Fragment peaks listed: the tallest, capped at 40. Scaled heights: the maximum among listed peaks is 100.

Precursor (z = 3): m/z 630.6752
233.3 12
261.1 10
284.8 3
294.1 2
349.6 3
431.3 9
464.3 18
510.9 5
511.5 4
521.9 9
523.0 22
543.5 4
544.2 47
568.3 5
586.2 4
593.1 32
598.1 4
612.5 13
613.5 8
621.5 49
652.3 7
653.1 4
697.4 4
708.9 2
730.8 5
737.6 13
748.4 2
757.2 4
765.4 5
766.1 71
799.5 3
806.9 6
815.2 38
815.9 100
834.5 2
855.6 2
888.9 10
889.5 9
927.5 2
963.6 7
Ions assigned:
233.3 → a2
261.1 → b2
284.8 → y4^2
294.1 → y2
431.3 → y3
464.3 → y7^2
521.9 → y8^2
544.2 → y14^3
568.3 → y4
586.2 → y9^2
593.1 → y15^3
652.3 → y10^2
697.4 → y5
708.9 → y11^2
737.6 → y12^2
766.1 → y13^2
815.9 → y14^2
855.6 → b15^2
888.9 → y15^2
927.5 → y7
963.6 → b9
Leading candidate: IFVGGIK[Label:2H(4)]EDTEEHHLR[Label:13C(6)], probability 0.50; LFVGGIK[Label:2H(4)]EDTEEHHLR[Label:13C(6)], probability 0.50
Leucine and isoleucine cannot be told apart here.

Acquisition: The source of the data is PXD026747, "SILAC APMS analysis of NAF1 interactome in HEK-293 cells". Sampled organism(s): Homo sapiens. SILAC (light/medium/heavy) GFP-Trap IP, SDS-PAGE, ten gel slices, in-gel trypsin digestion, nanoLC on LTQ Orbitrap Elite, CID in ion trap. Sample details: strain: Flp-In T-REx 293; material: cells; time: 3 h induction. Enzyme used for proteolysis: trypsin. The mass spectrometer used for acquisition was LTQ Orbitrap Elite. Fragment m/z values are accurate only to about 0.5.